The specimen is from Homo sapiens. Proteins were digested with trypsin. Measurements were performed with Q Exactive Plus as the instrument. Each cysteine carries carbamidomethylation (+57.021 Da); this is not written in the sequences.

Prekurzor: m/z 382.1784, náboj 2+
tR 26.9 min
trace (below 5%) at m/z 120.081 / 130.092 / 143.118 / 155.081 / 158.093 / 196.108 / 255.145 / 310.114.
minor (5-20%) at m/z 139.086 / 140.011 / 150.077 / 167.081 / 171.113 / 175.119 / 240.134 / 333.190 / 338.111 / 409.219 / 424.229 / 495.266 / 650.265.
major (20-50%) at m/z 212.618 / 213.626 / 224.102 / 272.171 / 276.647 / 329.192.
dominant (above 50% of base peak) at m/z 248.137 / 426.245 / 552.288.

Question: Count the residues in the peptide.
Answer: It contains 7 residues.

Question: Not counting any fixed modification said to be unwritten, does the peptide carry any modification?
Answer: Yes, the following: phosphorylation on S3.

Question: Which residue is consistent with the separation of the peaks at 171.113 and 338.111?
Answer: Difference 166.998, in line with serine (S) with phosphorylation (residue mass 166.998).

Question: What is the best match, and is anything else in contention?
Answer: LGS(+79.97)PGPR
Conf.: 99%

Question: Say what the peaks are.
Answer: 143.118 is a2; 155.081 is internal PG; 158.093 is y1-NH3; 171.113 is b2; 175.119 is y1; 213.626 is y4²⁺; 240.134 is b3-H3PO4; 248.137 is y5-H3PO4²⁺; 255.145 is y2-NH3; 272.171 is y2; 276.647 is y6-H3PO4²⁺; 310.114 is a3; 329.192 is y3; 333.190 is parent-H3PO4²⁺; 338.111 is b3; 409.219 is y4-NH3; 426.245 is y4; 495.266 is y5-H3PO4; 552.288 is y6-H3PO4; 650.265 is y6

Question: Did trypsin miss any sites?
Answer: Count: 0.

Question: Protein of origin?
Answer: Oxysterol-binding protein-related protein 5 (OSBPL5, Q9H0X9), residues 745 to 751.

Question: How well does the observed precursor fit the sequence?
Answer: The error is -0.4 ppm, given a calculated m/z of 382.1786.